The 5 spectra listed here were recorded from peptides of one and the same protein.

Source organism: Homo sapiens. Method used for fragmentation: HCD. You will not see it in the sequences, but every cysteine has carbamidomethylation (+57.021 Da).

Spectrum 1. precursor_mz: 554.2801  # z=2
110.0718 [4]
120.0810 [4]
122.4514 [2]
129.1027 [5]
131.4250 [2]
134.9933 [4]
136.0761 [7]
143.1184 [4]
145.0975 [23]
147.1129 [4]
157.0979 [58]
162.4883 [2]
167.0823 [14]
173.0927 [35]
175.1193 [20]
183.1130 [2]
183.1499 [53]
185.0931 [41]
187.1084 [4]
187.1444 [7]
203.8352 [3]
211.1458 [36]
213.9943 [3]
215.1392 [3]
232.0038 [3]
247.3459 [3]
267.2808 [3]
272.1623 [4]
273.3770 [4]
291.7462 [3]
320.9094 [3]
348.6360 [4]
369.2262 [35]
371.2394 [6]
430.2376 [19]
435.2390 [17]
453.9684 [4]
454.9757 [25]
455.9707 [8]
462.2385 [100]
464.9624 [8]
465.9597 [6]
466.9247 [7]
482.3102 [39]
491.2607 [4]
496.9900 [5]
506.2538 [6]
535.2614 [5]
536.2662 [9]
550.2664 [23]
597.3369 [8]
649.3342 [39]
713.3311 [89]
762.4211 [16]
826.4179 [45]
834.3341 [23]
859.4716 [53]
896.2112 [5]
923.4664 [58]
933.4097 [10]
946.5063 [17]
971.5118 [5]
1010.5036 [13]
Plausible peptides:
  PSPLYDM[+15.9949]LR 0.99
Identified fragments:
m/z 136.0761: immonium Y
m/z 157.0979: a2+
m/z 167.0823: b2-H2O+
m/z 175.1193: y1+
m/z 183.1499: internal-PL-CO
m/z 185.0931: b2+
m/z 211.1458: internal-PL
m/z 371.2394: y3-CH4SO+
m/z 430.2376: y7-CH4SO++
m/z 435.2390: y3+
m/z 462.2385: y7++
m/z 550.2664: y4+
m/z 649.3342: y5-CH4SO+
m/z 713.3311: y5+
m/z 762.4211: y6-CH4SO+
m/z 826.4179: y6+
m/z 859.4716: y7-CH4SO+
m/z 923.4664: y7+
m/z 946.5063: y8-CH4SO+
m/z 1010.5036: y8+

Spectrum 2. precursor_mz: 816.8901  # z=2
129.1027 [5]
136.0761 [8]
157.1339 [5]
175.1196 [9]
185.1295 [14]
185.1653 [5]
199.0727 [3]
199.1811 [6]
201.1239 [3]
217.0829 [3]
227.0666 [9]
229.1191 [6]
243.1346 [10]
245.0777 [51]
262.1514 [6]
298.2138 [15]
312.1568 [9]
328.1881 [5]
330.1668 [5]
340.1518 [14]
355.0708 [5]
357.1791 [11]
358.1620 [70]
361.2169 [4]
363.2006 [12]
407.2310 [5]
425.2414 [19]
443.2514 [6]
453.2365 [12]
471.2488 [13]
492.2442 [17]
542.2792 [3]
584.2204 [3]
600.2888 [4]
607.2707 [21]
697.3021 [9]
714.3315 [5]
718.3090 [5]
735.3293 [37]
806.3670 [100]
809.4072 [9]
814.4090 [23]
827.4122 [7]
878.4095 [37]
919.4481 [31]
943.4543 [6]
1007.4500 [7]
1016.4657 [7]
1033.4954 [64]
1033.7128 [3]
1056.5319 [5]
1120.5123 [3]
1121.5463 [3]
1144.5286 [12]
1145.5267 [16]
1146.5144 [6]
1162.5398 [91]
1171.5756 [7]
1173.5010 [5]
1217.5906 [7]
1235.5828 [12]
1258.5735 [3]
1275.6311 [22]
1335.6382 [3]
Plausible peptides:
  EDLIENLAQDETSR 0.99
Identified fragments:
m/z 157.1339: internal-LA-CO
m/z 175.1196: y1+
m/z 185.1295: internal-LA
m/z 201.1239: internal-DL-CO
m/z 217.0829: a2+
m/z 227.0666: b2-H2O+
m/z 229.1191: internal-DL
m/z 243.1346: internal-IE
m/z 245.0777: b2+
m/z 262.1514: y2+
m/z 330.1668: a3+
m/z 340.1518: b3-H2O+
m/z 357.1791: internal-IEN
m/z 358.1620: b3+
m/z 363.2006: y3+
m/z 443.2514: a4+
m/z 453.2365: b4-H2O+
m/z 471.2488: b4+
m/z 492.2442: y4+
m/z 600.2888: b5+
m/z 607.2707: y5+
m/z 697.3021: b6-NH3+
m/z 714.3315: b6+
m/z 718.3090: y6-NH3+
m/z 735.3293: y6+
m/z 806.3670: y7+
m/z 809.4072: b7-H2O+
m/z 827.4122: b7+
m/z 919.4481: y8+
m/z 1016.4657: y9-NH3+
m/z 1033.4954: y9+
m/z 1144.5286: y10-H2O+
m/z 1145.5267: y10-H2O+ iso1
m/z 1162.5398: y10+
m/z 1275.6311: y11+

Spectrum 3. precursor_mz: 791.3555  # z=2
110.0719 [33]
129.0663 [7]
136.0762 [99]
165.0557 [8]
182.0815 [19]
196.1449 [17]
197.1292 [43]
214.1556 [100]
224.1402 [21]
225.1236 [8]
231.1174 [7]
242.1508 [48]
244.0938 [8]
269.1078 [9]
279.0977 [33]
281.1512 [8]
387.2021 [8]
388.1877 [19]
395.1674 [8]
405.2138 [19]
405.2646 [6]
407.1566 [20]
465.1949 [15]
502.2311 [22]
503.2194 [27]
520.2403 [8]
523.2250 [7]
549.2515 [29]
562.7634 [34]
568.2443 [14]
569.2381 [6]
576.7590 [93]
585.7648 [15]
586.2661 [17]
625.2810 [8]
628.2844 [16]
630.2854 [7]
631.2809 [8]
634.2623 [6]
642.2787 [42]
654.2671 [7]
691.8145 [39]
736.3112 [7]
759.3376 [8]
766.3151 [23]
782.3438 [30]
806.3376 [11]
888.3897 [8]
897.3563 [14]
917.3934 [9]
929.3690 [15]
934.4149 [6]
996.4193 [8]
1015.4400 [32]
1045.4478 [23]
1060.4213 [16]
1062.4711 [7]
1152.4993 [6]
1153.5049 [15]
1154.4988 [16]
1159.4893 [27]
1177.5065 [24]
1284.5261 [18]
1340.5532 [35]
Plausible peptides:
  QLYDQQEQHMVY 0.99
Identified fragments:
m/z 110.0719: immonium H
m/z 136.0762: immonium Y
m/z 182.0815: y1+
m/z 214.1556: a2+
m/z 224.1402: b2-H2O+
m/z 225.1236: b2-NH3+
m/z 231.1174: internal-MV
m/z 242.1508: b2+
m/z 244.0938: internal-DQ
m/z 269.1078: internal-HM
m/z 279.0977: internal-YD
m/z 281.1512: y2+
m/z 387.2021: b3-H2O+
m/z 388.1877: b3-NH3+
m/z 395.1674: y6-NH3++
m/z 405.2138: b3+
m/z 407.1566: internal-YDQ
m/z 502.2311: b4-H2O+
m/z 503.2194: b4-NH3+
m/z 520.2403: b4+
m/z 523.2250: y8-NH3++
m/z 549.2515: y4+
m/z 576.7590: b9-H2O++
m/z 585.7648: b9++
m/z 586.2661: b9++ iso1
m/z 630.2854: b5-H2O+
m/z 631.2809: b5-NH3+
m/z 642.2787: b10-H2O++
m/z 691.8145: b11-H2O++
m/z 759.3376: b6-NH3+
m/z 782.3438: precursor-H2O++
m/z 917.3934: y7-NH3+
m/z 934.4149: y7+
m/z 1015.4400: b8-H2O+
m/z 1045.4478: y8-NH3+
m/z 1062.4711: y8+
m/z 1152.4993: b9-H2O+
m/z 1153.5049: b9-NH3+
m/z 1154.4988: b9-NH3+ iso1
m/z 1159.4893: y9-H2O+
m/z 1177.5065: y9+
m/z 1284.5261: b10-NH3+
m/z 1340.5532: y10+

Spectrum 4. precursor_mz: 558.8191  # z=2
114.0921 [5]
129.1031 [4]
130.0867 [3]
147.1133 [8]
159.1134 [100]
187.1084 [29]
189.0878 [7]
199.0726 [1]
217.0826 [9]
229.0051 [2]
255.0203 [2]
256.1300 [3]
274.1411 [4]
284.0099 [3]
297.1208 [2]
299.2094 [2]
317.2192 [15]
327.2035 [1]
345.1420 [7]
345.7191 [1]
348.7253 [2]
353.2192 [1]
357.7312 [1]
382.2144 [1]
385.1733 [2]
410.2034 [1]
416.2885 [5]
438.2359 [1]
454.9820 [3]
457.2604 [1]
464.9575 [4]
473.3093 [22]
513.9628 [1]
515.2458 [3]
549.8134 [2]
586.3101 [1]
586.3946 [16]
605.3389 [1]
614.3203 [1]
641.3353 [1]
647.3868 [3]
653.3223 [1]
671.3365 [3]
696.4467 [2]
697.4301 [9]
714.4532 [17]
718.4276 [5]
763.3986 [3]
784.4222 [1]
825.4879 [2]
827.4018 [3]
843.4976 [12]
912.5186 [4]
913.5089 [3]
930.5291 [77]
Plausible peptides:
  SVSEQLGVGIK 0.99
Identified fragments:
m/z 129.1031: y1-H2O+
m/z 130.0867: y1-NH3+
m/z 147.1133: y1+
m/z 159.1134: a2+
m/z 187.1084: b2+
m/z 189.0878: internal-SE-CO
m/z 199.0726: internal-SE-H2O
m/z 217.0826: internal-SE
m/z 256.1300: b3-H2O+
m/z 274.1411: b3+
m/z 299.2094: y3-H2O+
m/z 317.2192: y3+
m/z 327.2035: internal-LGVG
m/z 345.1420: internal-SEQ
m/z 357.7312: y7++
m/z 385.1733: b4-H2O+
m/z 416.2885: y4+
m/z 473.3093: y5+
m/z 549.8134: precursor-H2O++
m/z 586.3946: y6+
m/z 697.4301: y7-NH3+
m/z 714.4532: y7+
m/z 825.4879: y8-H2O+
m/z 843.4976: y8+
m/z 912.5186: y9-H2O+
m/z 913.5089: y9-NH3+
m/z 930.5291: y9+

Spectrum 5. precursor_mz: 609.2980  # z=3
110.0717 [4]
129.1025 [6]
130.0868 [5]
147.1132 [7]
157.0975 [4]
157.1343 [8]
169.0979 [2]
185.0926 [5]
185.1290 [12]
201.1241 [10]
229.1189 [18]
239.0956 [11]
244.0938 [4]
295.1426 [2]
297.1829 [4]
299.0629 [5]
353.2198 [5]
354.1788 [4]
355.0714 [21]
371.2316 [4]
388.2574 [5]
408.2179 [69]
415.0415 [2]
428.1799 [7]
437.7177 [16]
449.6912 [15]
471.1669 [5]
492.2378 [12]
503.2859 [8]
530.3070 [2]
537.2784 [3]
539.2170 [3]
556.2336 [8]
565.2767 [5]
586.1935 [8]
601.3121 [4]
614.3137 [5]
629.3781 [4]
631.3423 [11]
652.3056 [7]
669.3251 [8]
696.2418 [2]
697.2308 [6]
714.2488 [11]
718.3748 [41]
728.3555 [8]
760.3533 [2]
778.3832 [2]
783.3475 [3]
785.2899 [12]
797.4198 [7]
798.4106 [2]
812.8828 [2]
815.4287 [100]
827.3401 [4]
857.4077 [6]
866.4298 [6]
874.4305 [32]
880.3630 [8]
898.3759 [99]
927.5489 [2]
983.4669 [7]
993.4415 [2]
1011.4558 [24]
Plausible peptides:
  LAQDHSMDIPSQDQLK 0.99
Identified fragments:
m/z 110.0717: immonium H
m/z 129.1025: y1-H2O+
m/z 130.0868: y1-NH3+
m/z 147.1132: y1+
m/z 157.0975: internal-PS-CO
m/z 157.1343: a2+
m/z 185.0926: internal-PS
m/z 185.1290: b2+
m/z 201.1241: internal-DI-CO
m/z 229.1189: internal-DI
m/z 244.0938: internal-QD
m/z 371.2316: y3-NH3+
m/z 388.2574: y3+
m/z 408.2179: y7++
m/z 428.1799: internal-PSQD
m/z 449.6912: b8++
m/z 471.1669: internal-DHSM
m/z 503.2859: y4+
m/z 537.2784: a5+
m/z 565.2767: b5+
m/z 614.3137: y5-NH3+
m/z 631.3423: y5+
m/z 652.3056: b6+
m/z 669.3251: internal-PSQDQL
m/z 718.3748: y6+
m/z 783.3475: b7+
m/z 797.4198: y7-H2O+
m/z 815.4287: y7+
m/z 880.3630: b8-H2O+
m/z 898.3759: b8+
m/z 983.4669: a9+
m/z 993.4415: b9-H2O+
m/z 1011.4558: b9+

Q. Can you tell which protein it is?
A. Protein Mdm4 (MDM4, O15151).

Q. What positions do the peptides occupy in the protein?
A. QLYDQQEQHMVY (64-75), PSPLYDMLR (95-103), LAQDHSMDIPSQDQLK (122-137), EDLIENLAQDETSR (172-185), SVSEQLGVGIK (244-254).

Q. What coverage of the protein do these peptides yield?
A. 62/490 residues (13%).